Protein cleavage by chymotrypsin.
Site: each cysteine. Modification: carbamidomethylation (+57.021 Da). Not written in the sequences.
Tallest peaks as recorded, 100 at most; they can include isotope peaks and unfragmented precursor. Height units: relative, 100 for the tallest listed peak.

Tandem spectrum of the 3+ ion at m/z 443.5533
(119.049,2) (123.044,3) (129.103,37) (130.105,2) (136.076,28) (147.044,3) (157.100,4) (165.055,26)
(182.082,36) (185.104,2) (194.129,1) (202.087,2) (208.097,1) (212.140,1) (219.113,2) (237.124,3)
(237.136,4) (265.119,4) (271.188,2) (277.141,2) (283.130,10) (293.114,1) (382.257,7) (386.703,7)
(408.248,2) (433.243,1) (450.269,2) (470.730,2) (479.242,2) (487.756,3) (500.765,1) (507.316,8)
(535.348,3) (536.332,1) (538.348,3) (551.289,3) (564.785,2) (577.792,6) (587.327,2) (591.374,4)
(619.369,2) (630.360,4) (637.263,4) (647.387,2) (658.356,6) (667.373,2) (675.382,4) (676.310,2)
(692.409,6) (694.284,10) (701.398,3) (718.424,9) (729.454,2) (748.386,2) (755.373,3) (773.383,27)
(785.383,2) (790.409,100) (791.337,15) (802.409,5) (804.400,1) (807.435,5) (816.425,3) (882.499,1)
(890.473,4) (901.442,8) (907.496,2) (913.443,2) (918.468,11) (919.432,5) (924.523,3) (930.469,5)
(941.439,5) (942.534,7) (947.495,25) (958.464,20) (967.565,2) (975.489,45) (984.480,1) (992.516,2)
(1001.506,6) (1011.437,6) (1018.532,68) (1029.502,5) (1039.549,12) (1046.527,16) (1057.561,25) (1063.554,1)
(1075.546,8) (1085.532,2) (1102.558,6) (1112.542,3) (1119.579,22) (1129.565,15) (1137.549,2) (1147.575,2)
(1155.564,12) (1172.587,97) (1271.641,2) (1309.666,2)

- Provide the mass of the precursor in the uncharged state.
  It comes to 1327.638 Da, via (m/z − 1.00728) × 3.

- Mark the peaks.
  y1 +Y 182.08, y2 +T 283.13, b3 +HRR 450.27, b6 +GPA 675.38, b7 +D 790.41, b8 +Q 918.47, b9 +G 975.49, b10 +A 1046.53, b11 +T 1147.58, y2-18 265.12, b2-17 277.14, b3-17 433.24, b6-17 658.36, b7-17 773.38, b7-18^2 386.70, b8-17 901.44, b9-17 958.46, b9-18^2 479.24, b10-17 1029.50, b11-18 1129.57, a6 647.39, a8 890.47, a9 947.50, a10 1018.53, a11 1119.58, imm Y 136.08

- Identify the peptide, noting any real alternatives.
  HRRGPADQGATY
P(correct): 99%
Could also be: n/a

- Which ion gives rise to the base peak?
  m/z 790.409 corresponds to b7, i.e. the first 7 residues (HRRGPAD), charge 1+.